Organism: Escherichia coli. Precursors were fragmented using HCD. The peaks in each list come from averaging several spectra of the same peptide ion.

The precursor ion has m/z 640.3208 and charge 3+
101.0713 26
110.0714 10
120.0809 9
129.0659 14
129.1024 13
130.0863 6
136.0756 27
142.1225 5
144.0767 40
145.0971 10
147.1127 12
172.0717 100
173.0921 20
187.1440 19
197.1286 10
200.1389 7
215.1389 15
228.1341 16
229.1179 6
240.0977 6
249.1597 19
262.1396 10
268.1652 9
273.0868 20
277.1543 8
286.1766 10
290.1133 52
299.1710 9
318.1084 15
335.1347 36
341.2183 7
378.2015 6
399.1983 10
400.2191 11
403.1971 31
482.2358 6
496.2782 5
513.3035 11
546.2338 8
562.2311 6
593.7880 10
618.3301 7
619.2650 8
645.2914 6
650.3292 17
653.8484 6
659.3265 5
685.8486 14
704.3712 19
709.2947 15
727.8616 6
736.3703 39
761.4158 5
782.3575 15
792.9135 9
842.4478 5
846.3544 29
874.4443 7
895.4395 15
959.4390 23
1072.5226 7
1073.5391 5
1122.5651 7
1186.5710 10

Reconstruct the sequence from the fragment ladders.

The precursor has m/z 640.3208 and charge 3+, which gives a neutral mass of 1917.941 Da.

y-ion ladder, read starting at the C-terminus, from H2O plus a proton (19.018):
y1 147.1127: +128.0949 = K
y2 262.1396: +115.0269 = D
y3 399.1983: +137.0587 = H
y4 546.2338: +147.0355 = M(+15.99)
y5 709.2947: +163.0609 = Y
y6 846.3544: +137.0597 = H
y7 959.4390: +113.0846 = L/I
y8 1072.5226: +113.0836 = L/I
y9 1186.5710: +114.0484 = N
The whole peptide (MH+) lies 732.38 above the last y ion, matching a stretch of undetermined residues

Take a proton (1.007) as the start and read the b series from the N-terminus:
b? 172.0717: +171.0644 = maybe G + N; order not shown
b? 335.1347: +163.0630 = Y

Across the two ladders, b 335.1347 to the complement of y 1186.5710: 398.25 = a stretch of undetermined residues

What the steps support is [gap 171.0644]Y[gap 398.25]NLLHYM(+15.99)HDK; they leave the rest open. Read L as L or I.

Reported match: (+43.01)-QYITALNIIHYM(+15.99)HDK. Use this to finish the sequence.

Gap 171.0644 -> (+43.01)-Q (171.064)
Gap 398.25 -> ITAL (398.253)
Peptide mass: 1917.941 Da (calculated).

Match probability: 0.99
Interpreted peaks: 101.07 (immonium Q), 110.07 (immonium H), 129.10 (y_1-H2O), 130.09 (y_1-NH3), 136.08 (immonium Y), 144.08 (a_1), 145.10 (internal TA-CO), 147.11 (y_1), 172.07 (b_1), 173.09 (internal TA), 187.14 (internal IT-CO), 197.13 (internal IT-H2O), 200.14 (internal LN-CO), 215.14 (internal IT), 228.13 (internal LN), 249.16 (internal YI-CO), 262.14 (y_2), 268.17 (internal ITA-H2O), 277.15 (internal YI), 286.18 (internal ITA), 299.17 (internal ALN), 318.11 (b_2-NH3), 335.13 (b_2), 341.22 (internal LNI), 378.20 (internal YIT), 399.20 (y_3), 400.22 (internal TALN), 482.24 (y_4-CH4SO), 546.23 (y_4), 593.79 (y_9++), 618.33 (y_10-CH4SO++), 645.29 (y_5-CH4SO), 650.33 (y_10++), 653.85 (y_11-CH4SO++), 685.85 (y_11++), 704.37 (y_12-CH4SO++), 709.29 (y_5), 727.86 (y_12-NH3++), 736.37 (y_12++), 782.36 (y_6-CH4SO), 792.91 (y_13++), 842.45 (y_14-CH4SO++), 846.35 (y_6), 874.44 (y_14++), 895.44 (y_7-CH4SO), 959.44 (y_7), 1072.52 (y_8), 1073.54 (y_8 13C), 1122.57 (y_9-CH4SO), 1186.57 (y_9)